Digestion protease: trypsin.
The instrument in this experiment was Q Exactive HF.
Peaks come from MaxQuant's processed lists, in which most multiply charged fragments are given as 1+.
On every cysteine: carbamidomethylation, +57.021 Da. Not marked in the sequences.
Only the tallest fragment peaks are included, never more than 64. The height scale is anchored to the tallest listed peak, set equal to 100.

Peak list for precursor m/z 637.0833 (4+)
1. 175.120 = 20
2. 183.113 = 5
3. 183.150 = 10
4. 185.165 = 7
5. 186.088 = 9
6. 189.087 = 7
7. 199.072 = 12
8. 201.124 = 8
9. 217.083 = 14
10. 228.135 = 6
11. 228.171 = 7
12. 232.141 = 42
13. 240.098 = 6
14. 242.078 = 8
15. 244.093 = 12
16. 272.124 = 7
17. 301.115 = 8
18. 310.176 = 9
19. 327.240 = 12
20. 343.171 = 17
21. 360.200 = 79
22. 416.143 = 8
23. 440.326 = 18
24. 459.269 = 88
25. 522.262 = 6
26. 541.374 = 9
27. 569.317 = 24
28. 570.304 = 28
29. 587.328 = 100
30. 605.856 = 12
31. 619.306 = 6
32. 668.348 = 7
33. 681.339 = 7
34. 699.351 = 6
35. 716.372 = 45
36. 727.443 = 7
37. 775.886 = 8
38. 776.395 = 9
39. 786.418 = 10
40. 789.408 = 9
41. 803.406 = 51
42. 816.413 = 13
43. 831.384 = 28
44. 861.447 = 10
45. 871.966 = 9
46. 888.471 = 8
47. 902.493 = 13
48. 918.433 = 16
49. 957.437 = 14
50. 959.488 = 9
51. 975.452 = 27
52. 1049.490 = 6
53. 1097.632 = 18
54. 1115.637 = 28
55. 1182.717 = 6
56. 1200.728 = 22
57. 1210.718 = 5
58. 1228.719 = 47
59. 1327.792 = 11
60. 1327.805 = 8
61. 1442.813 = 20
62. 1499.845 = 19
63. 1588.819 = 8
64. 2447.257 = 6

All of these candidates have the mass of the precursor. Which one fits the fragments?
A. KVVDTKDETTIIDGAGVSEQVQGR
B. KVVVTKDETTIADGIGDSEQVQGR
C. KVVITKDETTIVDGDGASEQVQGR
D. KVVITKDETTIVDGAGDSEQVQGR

D, i.e. KVVITKDETTIVDGAGDSEQVQGR. The matched b and y ions number 12 for A, 12 for B, 17 for C and 19 for D.

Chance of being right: 99%
Explained peaks: 175.120 is y1 | 186.088 is internal QG | 189.087 is internal SE-CO | 199.072 is internal SE-H2O | 217.083 is internal SE | 228.135 is internal QV | 228.171 is b2 | 232.141 is y2 | 244.093 is internal DGA | 272.124 is internal VDG | 301.115 is internal DGAG | 327.240 is b3 | 343.171 is y3-NH3 | 360.200 is y3 | 440.326 is b4 | 459.269 is y4 | 541.374 is b5 | 570.304 is y5-NH3 | 587.328 is y5 | 605.856 is b11-H2O^2 | 699.351 is y6-NH3 | 716.372 is y6 | 803.406 is y7 | 871.966 is b17^2 | 918.433 is y8 | 957.437 is y9-H2O | 975.452 is y9 | 1097.632 is b10-H2O | 1115.637 is b10 | 1200.728 is a11 | 1210.718 is b11-H2O | 1228.719 is b11 | 1327.792 is b12 | 1442.813 is b13 | 1499.845 is b14